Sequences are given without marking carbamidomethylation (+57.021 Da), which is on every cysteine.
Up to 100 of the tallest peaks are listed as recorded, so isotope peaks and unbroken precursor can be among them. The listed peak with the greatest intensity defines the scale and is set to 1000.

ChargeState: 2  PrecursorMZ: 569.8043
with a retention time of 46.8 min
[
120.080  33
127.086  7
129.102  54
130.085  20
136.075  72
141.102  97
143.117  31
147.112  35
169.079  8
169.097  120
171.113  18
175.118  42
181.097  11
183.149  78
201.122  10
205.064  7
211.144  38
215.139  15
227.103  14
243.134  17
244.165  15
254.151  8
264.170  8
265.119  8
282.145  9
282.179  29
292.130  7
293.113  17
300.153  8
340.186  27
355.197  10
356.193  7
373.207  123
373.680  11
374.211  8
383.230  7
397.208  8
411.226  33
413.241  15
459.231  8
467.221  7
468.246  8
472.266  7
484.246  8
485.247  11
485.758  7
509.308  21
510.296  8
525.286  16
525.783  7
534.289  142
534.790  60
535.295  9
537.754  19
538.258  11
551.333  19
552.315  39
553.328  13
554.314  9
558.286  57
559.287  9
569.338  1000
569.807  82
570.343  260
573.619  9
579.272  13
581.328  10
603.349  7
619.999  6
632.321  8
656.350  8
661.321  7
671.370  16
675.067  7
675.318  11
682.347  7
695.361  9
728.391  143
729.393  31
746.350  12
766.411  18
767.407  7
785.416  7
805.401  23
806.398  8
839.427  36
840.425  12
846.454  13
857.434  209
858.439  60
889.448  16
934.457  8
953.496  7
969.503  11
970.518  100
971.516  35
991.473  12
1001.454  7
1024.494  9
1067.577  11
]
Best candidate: APIEGIGQPEK 99%
Mods: none
Chemical formula: C50H83N13O17
Mass error: -7.8 ppm
Precursor neutral mass: 1137.594 Da
Fragment ions: 147.112 y1 +K, 373.207 y3 +PE, 558.286 y5 +GQ, 671.370 y6 +I, 728.391 y7 +G, 857.434 y8 +E, 970.518 y9 +I, 485.758 y9++, 1067.577 y10 +P, 534.289 y10++, 169.097 b2 +AP, 282.179 b3 +I, 411.226 b4 +E, 468.246 b5 +G, 581.328 b6 +I, 766.411 b8 +GQ, 129.102 y1-H2O, 130.085 y1-NH3, 355.197 y3-H2O, 839.427 y8-H2O, 953.496 y9-NH3, 525.286 y10-H2O++, 264.170 b3-H2O, 141.102 a2, 383.230 a4, 569.807 precursor++, 143.117 internal-GI-CO, 171.113 internal-GI, 183.149 internal-PI-CO, 211.144 internal-PI, 215.139 internal-IE-CO, 227.103 internal-PE, 243.134 internal-IE, 282.145 internal-IEG-H2O, 300.153 internal-IEG, 340.186 internal-PIE, 356.193 internal-GIGQ, 397.208 internal-PIEG, 413.241 internal-IEGI, 374.211 y3 13C, 525.783 y10-H2O++ 13C, 534.790 y10++ 13C, 535.295 y10++ 13C2, 559.287 y5 13C, 729.393 y7 13C, 767.407 b8 13C, 840.425 y8-H2O 13C, 858.439 y8 13C, 971.516 y9 13C

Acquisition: Sampled organism(s): Cricetulus griseus. Conditions of this sample: strain: CHO-K1 (monoclonal antibody producing); material: cells; medium: SFM-II; treatment: temperature shift to 31 °C. Proteins were subjected to digestion with trypsin. MS/MS on Orbitrap Eclipse, fragmentation by HCD.